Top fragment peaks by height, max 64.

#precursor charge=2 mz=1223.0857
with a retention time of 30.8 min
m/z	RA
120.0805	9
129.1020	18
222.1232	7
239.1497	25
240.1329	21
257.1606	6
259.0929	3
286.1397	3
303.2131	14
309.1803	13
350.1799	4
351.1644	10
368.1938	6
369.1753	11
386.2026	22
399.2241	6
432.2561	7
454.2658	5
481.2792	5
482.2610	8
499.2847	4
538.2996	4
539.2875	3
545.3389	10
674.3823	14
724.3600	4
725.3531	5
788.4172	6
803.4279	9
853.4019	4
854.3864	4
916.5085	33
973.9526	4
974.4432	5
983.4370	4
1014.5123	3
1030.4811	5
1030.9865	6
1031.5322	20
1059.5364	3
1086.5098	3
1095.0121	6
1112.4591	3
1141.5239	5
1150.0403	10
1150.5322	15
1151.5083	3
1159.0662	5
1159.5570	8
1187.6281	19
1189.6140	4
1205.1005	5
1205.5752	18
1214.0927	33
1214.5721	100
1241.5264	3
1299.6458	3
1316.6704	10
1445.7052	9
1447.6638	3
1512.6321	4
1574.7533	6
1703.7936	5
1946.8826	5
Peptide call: QKELGGEEEEEGVDLEELERK 99%
Modifications: none
Calculated mass: 2444.1555 Da
Precursor mass error: +0.6 ppm
Matched intensity: 83%
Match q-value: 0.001
Neutral mass: 2444.157 Da
Order not fixed by the main ion series: G5-E7, G12-V13
What each peak is: 129.1020 y1-H2O, 239.1497 b2-H2O, 240.1329 b2-NH3, 257.1606 b2, 259.0929 EE internal, 286.1397 EGV internal, 303.2131 y2, 368.1938 b3-H2O, 369.1753 b3-NH3, 386.2026 b3, 432.2561 y3, 481.2792 b4-H2O, 482.2610 b4-NH3, 499.2847 b4, 538.2996 b5-H2O, 539.2875 b5-NH3, 545.3389 y4, 674.3823 y5, 724.3600 b7-H2O, 725.3531 b7-NH3, 803.4279 y6, 853.4019 b8-H2O, 854.3864 b8-NH3, 916.5085 y7, 973.9526 y17++, 983.4370 b9-NH3, 1014.5123 y8-NH3, 1030.4811 y18++, 1030.9865 y18++ iso1, 1031.5322 y8, 1095.0121 y19++, 1112.4591 b10-NH3, 1141.5239 b20-NH3++, 1150.0403 b20++, 1150.5322 y20-NH3++, 1159.0662 y20++, 1187.6281 y10, 1214.0927 parent-H2O++, 1214.5721 parent-NH3++, 1241.5264 b11-NH3, 1299.6458 y11-NH3, 1316.6704 y11, 1445.7052 y12, 1512.6321 b14-NH3, 1574.7533 y13, 1703.7936 y14, 1946.8826 y17

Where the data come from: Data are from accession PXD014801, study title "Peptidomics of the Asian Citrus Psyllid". Taxonomy: Diaphorina citri. No protease was used to prepare these peptides. Instrument = Orbitrap Fusion Lumos.